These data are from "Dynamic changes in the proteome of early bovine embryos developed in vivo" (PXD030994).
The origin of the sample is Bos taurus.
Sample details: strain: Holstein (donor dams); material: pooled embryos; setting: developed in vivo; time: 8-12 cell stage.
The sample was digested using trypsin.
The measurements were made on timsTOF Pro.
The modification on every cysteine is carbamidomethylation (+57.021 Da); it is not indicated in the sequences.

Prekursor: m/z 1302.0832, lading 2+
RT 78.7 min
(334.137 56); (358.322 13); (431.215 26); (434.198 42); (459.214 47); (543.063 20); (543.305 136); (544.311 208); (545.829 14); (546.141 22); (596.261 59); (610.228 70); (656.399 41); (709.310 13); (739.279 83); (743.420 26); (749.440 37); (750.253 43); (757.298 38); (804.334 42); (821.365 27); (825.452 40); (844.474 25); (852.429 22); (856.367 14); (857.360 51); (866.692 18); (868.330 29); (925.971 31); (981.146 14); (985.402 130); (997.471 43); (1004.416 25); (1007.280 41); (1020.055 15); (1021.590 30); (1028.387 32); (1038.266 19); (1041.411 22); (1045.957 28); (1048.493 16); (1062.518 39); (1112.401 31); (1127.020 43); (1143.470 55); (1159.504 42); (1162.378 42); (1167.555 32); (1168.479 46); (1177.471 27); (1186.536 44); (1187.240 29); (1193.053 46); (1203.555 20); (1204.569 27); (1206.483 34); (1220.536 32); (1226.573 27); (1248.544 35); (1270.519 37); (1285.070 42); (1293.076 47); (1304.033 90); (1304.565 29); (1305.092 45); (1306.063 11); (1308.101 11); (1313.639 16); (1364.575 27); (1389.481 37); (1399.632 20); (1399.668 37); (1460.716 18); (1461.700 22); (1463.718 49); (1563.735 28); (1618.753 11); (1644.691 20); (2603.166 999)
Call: STYEEFVEGTGSLDEDTSLPEGLK
Posterior probability: 90%
Other possibilities: nothing close
Modifications: none; Elemental formula: C112H171N25O46; Bond coverage: 11 of 23; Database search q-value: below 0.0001; Organism: Bos taurus; Residues the ladder does not order: S1-E5, G9-T10, G11-L13, D14-E15, P20-K24
What each peak is: 543.305 (y5), 656.399 (y6), 743.420 (y7), 844.474 (y8), 1203.555 (y11), 1460.716 (y14), 1618.753 (y16), 997.471 (y19 2+), 610.228 (b5), 757.298 (b6), 856.367 (b7), 985.402 (b8), 1143.470 (b10), 1644.691 (b15), 1186.536 (y11-NH3), 334.137 (b3-H2O), 739.279 (b6-H2O), 1293.076 (prec-H2O 2+), 2603.166 (prec), 1204.569 (y11 isotope)